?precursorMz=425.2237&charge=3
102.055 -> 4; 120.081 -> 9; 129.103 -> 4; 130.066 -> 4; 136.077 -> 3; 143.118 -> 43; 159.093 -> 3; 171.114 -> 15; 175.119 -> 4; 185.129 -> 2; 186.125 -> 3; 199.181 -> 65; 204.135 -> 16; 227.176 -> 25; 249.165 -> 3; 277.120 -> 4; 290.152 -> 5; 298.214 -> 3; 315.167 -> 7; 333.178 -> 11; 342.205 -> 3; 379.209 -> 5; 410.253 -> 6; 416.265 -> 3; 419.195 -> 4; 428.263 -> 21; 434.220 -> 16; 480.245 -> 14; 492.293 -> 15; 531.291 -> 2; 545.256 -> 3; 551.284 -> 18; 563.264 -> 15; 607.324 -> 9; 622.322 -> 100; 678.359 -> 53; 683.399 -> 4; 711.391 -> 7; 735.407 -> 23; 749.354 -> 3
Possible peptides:
1. RLASPWEGMAR | good
Molecular formula: C55H88N18O15S; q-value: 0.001; Protein's organism: Nitratidesulfovibrio vulgaris; Measured neutral mass: 1272.649 Da
Annotation: imm E (102.055), imm W (159.093), y1 (175.119), b4-H2O (410.253), b4 (428.263), y4 (434.220), y5-H2O (545.256), y5 (563.264), a6 (683.399), b6 (711.391), y6 (749.354)
Further peaks fit a co-eluting peptide: AVADLGFR (2+), giving b2 (171.114), y3 (379.209), y4 (492.293), y5 (607.324), y6 (678.359)

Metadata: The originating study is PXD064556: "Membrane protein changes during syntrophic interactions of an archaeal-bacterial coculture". Organisms in this study: Nitratidesulfovibrio vulgaris str. Hildenborough and Methanococcus maripaludis S2. Experimental condition: material: whole cells; medium: CCMA medium, anaerobic, 37 °C; time: stationary phase. Proteolytic enzyme: trypsin. MS instrument: Orbitrap Exploris 480 | fragmentation: HCD.